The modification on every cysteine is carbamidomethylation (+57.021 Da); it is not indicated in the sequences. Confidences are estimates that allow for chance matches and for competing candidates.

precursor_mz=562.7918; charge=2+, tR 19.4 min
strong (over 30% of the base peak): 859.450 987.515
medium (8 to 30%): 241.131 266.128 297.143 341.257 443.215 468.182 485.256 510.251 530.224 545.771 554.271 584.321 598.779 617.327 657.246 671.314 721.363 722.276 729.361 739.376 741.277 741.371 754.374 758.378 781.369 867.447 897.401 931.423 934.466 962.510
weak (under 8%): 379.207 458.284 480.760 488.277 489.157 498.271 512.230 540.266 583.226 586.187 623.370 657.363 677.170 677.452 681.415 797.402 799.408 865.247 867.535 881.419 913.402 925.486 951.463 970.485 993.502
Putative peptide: HQLEELAER
P(correct): 98%
Elemental formula: C47H77N15O17
Theoretical neutral mass: 1123.5622 Da
Share of listed intensity explained: 41%
Backbone bonds with an ion: 5 of 8
Source protein: Uncharacterized protein (CHLRE_09g390604v5, A0A2K3DDJ6)
Location: 136-144
Protein's organism: Chlamydomonas reinhardtii
Stretches of unproven order: L6-R9
Identified fragments: y4 488.28; y5 617.33; y7 859.45; y8 987.52; b2 266.13; b3 379.21; y8-NH3 970.49; y8-H2O++ 485.26; p-NH3++ 554.27; int. EELA 443.22

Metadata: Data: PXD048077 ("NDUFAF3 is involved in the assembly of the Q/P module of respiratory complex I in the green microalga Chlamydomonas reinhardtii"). The sample material stems from Chlamydomonas reinhardtii. Experimental condition: material: purified mitochondria; extract: immunoprecipitation eluate. For digestion, trypsin was used. Acquisition instrument: Q Exactive.